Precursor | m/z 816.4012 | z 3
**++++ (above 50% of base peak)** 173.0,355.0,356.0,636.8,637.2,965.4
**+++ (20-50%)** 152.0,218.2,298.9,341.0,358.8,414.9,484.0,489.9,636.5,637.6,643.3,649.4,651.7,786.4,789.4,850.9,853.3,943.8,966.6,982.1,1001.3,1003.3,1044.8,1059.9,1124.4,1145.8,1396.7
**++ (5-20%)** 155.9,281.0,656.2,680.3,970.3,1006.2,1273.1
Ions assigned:
mz,ion
152.0,y2^2+ +RK
850.9,y16^2+
943.8,y18^2+ +GE
1001.3,y19^2+ +D
1044.8,y20^2+ +S
1124.4,y22^2+ +SA
281.0,b6^2+
173.0,a2
Candidate peptides:
  TVSASDGEPVTASGNVEDIDSIRK (prob. 0.90)
PTMs: none
Formula: C100H167N29O42
Calculated mass: 2446.1823 Da
Mass error: -0.2 ppm
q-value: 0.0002
Organism: Cupriavidus necator
Measured neutral mass: 2446.182 Da

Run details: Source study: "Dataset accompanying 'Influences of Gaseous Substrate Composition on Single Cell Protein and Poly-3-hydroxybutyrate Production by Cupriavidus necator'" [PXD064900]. The sample material stems from Cupriavidus necator H16. Conditions of this sample: strain: H16 (ATCC 17699); material: cell pellet; medium: defined minimal medium DSM 55 modified. enzyme=trypsin. Acquisition instrument: Orbitrap Fusion Lumos. Fragments were measured at unit resolution, so match them within 0.5 m/z.